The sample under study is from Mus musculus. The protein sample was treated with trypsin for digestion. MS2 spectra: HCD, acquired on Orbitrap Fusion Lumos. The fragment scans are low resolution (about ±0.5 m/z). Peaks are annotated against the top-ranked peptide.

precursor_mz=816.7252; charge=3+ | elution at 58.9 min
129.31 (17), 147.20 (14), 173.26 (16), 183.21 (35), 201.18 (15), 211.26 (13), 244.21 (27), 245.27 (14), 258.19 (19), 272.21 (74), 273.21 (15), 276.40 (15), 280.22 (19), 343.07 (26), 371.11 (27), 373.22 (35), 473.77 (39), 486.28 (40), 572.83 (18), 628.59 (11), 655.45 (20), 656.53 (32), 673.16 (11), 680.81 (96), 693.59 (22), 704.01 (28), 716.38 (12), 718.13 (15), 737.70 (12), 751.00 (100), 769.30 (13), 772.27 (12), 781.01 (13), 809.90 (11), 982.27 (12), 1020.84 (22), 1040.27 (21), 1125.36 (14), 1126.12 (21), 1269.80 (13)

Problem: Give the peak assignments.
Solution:
147.20: y1
276.40: y2
473.77: y8++
716.38: y12++
781.01: y13++
982.27: y17++
693.59: y18+++
272.21: b2
371.11: b3
486.28: b4
258.19: y2-H2O
769.30: b7-H2O
343.07: a3

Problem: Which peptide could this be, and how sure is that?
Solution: (pyro)-QC(cam)VDSTLTEEDKIHATTFIEK [confident, 99%]

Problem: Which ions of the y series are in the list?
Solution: y1, y2, y8, y12, y13, y17 and y18.

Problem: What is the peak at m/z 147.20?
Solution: It is y1 at m/z 147.20: the last residue (K), charge 1+.

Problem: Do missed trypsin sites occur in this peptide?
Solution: n = 1; after K12.